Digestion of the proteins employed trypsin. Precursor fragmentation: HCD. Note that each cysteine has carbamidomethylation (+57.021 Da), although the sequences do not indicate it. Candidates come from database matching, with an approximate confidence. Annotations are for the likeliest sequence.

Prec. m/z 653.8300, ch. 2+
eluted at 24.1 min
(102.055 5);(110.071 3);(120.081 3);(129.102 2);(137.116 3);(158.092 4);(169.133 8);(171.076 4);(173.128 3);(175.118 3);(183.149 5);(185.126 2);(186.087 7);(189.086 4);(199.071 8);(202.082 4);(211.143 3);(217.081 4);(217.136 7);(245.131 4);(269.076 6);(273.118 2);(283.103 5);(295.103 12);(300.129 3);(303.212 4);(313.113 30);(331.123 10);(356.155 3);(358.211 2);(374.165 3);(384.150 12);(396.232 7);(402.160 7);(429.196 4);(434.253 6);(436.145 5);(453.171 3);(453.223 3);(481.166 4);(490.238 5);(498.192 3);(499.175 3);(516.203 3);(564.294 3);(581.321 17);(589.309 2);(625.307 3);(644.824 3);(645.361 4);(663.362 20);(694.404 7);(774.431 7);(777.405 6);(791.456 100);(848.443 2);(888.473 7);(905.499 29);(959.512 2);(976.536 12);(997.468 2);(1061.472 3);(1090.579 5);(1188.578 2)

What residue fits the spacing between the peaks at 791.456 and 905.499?
Here the gap is 114.043, a match for asparagine (N) with its residue mass of 114.043.

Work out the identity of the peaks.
{"303.212": "y2 +RK", "434.253": "y3 +M", "581.321": "y4 +F", "694.404": "y5 +I", "791.456": "y6 +P", "396.232": "y6^2+", "905.499": "y7 +N", "976.536": "y8 +A", "1090.579": "y9 +N", "589.309": "y10^2+ +S", "217.081": "b2 +ES", "331.123": "b3 +N", "402.160": "b4 +A", "516.203": "b5 +N", "129.102": "y1-18", "564.294": "y4-17", "774.431": "y6-17", "888.473": "y7-17", "959.512": "y8-17", "199.071": "b2-18", "313.113": "b3-18", "384.150": "b4-18", "498.192": "b5-18", "499.175": "b5-17", "102.055": "a1", "189.086": "a2", "374.165": "a4", "644.824": "prec-18^2+", "158.092": "int NA-28", "183.149": "int PI-28", "186.087": "int NA", "202.082": "int SN", "211.143": "int PI", "273.118": "int SNA", "300.129": "int NAN", "358.211": "int PIF", "120.081": "immonium F"}

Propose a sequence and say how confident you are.
ESNANPIFMRK
Confidence: almost certain, 99%

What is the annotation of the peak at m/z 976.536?
The signal at m/z 976.536 is annotated y8: the last 8 residues (ANPIFMRK), charge 1+.